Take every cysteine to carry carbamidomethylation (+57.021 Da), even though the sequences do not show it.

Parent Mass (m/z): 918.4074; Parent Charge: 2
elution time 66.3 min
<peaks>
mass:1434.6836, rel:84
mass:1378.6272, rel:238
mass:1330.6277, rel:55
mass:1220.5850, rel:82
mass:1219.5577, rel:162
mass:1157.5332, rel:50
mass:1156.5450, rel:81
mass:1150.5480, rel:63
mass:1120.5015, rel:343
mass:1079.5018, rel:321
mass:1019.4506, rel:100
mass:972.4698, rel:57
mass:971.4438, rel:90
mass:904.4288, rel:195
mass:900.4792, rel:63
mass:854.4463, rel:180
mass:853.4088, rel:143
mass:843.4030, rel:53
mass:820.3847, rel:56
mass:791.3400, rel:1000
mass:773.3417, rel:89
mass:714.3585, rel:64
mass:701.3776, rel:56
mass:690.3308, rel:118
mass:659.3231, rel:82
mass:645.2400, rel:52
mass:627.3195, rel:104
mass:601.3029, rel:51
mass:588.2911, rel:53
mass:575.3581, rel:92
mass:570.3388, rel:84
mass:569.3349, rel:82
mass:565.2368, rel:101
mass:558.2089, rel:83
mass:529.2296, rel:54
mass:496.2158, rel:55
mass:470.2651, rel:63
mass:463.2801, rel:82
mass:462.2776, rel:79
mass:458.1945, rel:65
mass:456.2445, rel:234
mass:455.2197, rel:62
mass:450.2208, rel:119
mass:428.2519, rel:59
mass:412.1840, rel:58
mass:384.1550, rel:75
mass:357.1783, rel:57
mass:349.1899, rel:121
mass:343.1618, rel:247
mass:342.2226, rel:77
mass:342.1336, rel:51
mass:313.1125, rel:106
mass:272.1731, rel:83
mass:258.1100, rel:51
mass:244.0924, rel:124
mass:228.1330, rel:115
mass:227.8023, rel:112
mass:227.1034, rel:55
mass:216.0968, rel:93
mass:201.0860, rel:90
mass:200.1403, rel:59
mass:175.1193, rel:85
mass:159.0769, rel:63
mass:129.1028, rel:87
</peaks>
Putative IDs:
#1 GDASASQVTDIPEDSESK 99%
PTMs: none; Molecular formula: C73H118N20O35; Calculated monoisotopic mass: 1834.8068 Da; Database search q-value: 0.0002; Protein match: ATPase family AAA domain-containing protein 2 (Atad2, Q8CDM1); Location: 921-938; Precursor neutral mass: 1834.800 Da; Order taken from the database: G1-A3, S4-A5, S6-Q7, P12-E13, S15-K18
Fragment annotation:
<peaks>
mass:1434.6836, rel:84, annotation:y13
mass:1378.6272, rel:238, annotation:unassigned
mass:1330.6277, rel:55, annotation:unassigned
mass:1220.5850, rel:82, annotation:unassigned
mass:1219.5577, rel:162, annotation:y11
mass:1157.5332, rel:50, annotation:unassigned
mass:1156.5450, rel:81, annotation:unassigned
mass:1150.5480, rel:63, annotation:unassigned
mass:1120.5015, rel:343, annotation:y10
mass:1079.5018, rel:321, annotation:unassigned
mass:1019.4506, rel:100, annotation:y9
mass:972.4698, rel:57, annotation:unassigned
mass:971.4438, rel:90, annotation:unassigned
mass:904.4288, rel:195, annotation:y8
mass:900.4792, rel:63, annotation:unassigned
mass:854.4463, rel:180, annotation:unassigned
mass:853.4088, rel:143, annotation:unassigned
mass:843.4030, rel:53, annotation:unassigned
mass:820.3847, rel:56, annotation:unassigned
mass:791.3400, rel:1000, annotation:y7
mass:773.3417, rel:89, annotation:y7-H2O
mass:714.3585, rel:64, annotation:unassigned
mass:701.3776, rel:56, annotation:unassigned
mass:690.3308, rel:118, annotation:unassigned
mass:659.3231, rel:82, annotation:unassigned
mass:645.2400, rel:52, annotation:int. PEDSES
mass:627.3195, rel:104, annotation:unassigned
mass:601.3029, rel:51, annotation:unassigned
mass:588.2911, rel:53, annotation:unassigned
mass:575.3581, rel:92, annotation:unassigned
mass:570.3388, rel:84, annotation:unassigned
mass:569.3349, rel:82, annotation:unassigned
mass:565.2368, rel:101, annotation:y5
mass:558.2089, rel:83, annotation:unassigned
mass:529.2296, rel:54, annotation:unassigned
mass:496.2158, rel:55, annotation:unassigned
mass:470.2651, rel:63, annotation:unassigned
mass:463.2801, rel:82, annotation:unassigned
mass:462.2776, rel:79, annotation:unassigned
mass:458.1945, rel:65, annotation:unassigned
mass:456.2445, rel:234, annotation:unassigned
mass:455.2197, rel:62, annotation:unassigned
mass:450.2208, rel:119, annotation:y4
mass:428.2519, rel:59, annotation:unassigned
mass:412.1840, rel:58, annotation:unassigned
mass:384.1550, rel:75, annotation:b5-H2O
mass:357.1783, rel:57, annotation:unassigned
mass:349.1899, rel:121, annotation:unassigned
mass:343.1618, rel:247, annotation:unassigned
mass:342.2226, rel:77, annotation:unassigned
mass:342.1336, rel:51, annotation:unassigned
mass:313.1125, rel:106, annotation:b4-H2O
mass:272.1731, rel:83, annotation:unassigned
mass:258.1100, rel:51, annotation:unassigned
mass:244.0924, rel:124, annotation:b3
mass:228.1330, rel:115, annotation:unassigned
mass:227.8023, rel:112, annotation:unassigned
mass:227.1034, rel:55, annotation:unassigned
mass:216.0968, rel:93, annotation:a3
mass:201.0860, rel:90, annotation:unassigned
mass:200.1403, rel:59, annotation:unassigned
mass:175.1193, rel:85, annotation:unassigned
mass:159.0769, rel:63, annotation:unassigned
mass:129.1028, rel:87, annotation:y1-H2O
</peaks>

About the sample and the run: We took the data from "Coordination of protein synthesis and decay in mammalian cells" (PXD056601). The biological material was derived from Mus musculus. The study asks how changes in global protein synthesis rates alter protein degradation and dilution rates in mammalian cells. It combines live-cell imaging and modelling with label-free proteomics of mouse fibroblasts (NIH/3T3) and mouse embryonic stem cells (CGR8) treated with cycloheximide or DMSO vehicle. FASP digestion (TCEP reduction, iodoacetamide alkylation, trypsin/LysC), C18 StageTip desalting; nanoLC on 50 cm C18 column, 150 min gradient, Orbitrap Exploris 480, data-dependent HCD acquisition, label-free quantification. Proteins were proteolysed with trypsin. Mass spectrometer: Orbitrap Exploris 480. Fragmentation method: HCD.